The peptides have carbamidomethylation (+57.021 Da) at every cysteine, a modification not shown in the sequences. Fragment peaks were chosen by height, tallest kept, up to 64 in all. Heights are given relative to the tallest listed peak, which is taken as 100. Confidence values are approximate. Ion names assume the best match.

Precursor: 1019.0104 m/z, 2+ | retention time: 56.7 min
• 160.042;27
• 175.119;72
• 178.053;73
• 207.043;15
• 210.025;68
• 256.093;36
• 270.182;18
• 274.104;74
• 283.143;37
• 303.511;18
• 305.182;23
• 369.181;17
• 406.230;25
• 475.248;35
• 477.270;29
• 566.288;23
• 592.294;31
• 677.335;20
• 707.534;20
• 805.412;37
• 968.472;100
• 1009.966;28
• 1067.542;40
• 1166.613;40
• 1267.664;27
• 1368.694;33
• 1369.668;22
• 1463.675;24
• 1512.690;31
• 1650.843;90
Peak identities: 256.093 b3-H2O | 274.104 b3 | 283.143 PAN internal | 305.182 y3 | 369.181 b4-H2O | 406.230 y4 | 477.270 y5 | 592.294 y6 | 805.412 y8 | 968.472 y9 | 1067.542 y10 | 1166.613 y11 | 1267.664 y12 | 1368.694 y13 | 1650.843 y16
First choice: EGSLPANTTVVYNVDATTGK (confidence 99%)
PTMs: none | Elemental formula: C87H141N23O33 | Calculated mass: 2036.0062 Da | Intensity explained: 57% | Bond coverage: 12 of 19 | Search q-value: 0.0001 | Measured neutral mass: 2036.006 Da | Stretches of unproven order: E1-S3, P5-N7, N13-V14, T18-K20

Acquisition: The study compares short-read, long-read and hybrid metagenomic assemblies for gene and protein prediction. For one human fecal sample from a healthy volunteer, metatranscriptomic and metaproteomic data were used to check the metagenome-based protein predictions. The single metaproteomic run is searched against the predicted protein databases. Proteins co-extracted from frozen feces (Qiagen AllPrep, APP buffer precipitation); 1 µg run into one SDS gel band, in-gel reduction, alkylation and trypsin digestion; nanoLC-MS/MS with a 120 min gradient on a Q Exactive HF, data-dependent top-10. The digesting enzyme was trypsin. The instrument in this experiment was Q Exactive HF.